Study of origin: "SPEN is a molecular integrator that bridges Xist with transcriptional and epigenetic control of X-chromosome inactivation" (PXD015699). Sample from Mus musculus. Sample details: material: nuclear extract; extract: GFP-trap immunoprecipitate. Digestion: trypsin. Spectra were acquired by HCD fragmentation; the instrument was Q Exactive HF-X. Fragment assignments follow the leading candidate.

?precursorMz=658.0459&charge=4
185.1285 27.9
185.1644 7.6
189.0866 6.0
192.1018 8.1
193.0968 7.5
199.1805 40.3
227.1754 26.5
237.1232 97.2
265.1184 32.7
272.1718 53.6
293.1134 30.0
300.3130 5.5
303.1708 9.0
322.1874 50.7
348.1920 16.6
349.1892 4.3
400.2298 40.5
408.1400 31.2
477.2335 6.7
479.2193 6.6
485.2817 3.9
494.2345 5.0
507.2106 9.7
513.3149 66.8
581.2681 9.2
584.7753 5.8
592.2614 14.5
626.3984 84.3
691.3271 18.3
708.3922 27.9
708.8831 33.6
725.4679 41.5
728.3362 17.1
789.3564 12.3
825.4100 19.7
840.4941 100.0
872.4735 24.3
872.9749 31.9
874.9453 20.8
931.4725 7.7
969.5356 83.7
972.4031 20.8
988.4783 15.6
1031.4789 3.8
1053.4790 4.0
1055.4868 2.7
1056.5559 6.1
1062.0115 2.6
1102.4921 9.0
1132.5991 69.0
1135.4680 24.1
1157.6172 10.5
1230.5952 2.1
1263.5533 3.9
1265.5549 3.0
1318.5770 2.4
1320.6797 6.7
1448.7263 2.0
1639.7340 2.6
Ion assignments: {"y2 +FR": 322.1874, "y4 +GD": 494.2345, "y5 +S": 581.2681, "y6 +F": 728.3362, "y8 +ED": 972.4031, "y9 +Y": 1135.4680, "y10 +K": 1263.5533, "y13 +VNY": 1639.7340, "y16²⁺ +WHV": 1031.4789, "b2 +TY": 265.1184, "a2": 237.1232}
Best hit: TYSTDWHVVNYKYEDFSGDFR
Estimated confidence: near certain, 99%
Modifications: none | Molecular formula: C121H161N29O38 | Precursor mass error: -0.5 ppm | Bonds covered: 10 of 20 | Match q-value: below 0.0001 | From protein: Dedicator of cytokinesis protein 11 (Dock11, A2AF47) | Position in protein: 107-127
Further peaks fit a co-eluting peptide: ALYEDVILQPR, charge 2, m/z 658.86; its peaks: b2 185.1285, y2 272.1718, b3 348.1920, y3 400.2298, b4 477.2335, y4 513.3149, b5 592.2614, y5 626.3984, b6 691.3271, y6 725.4679, y7 840.4941, y8 969.5356, y9 1132.5991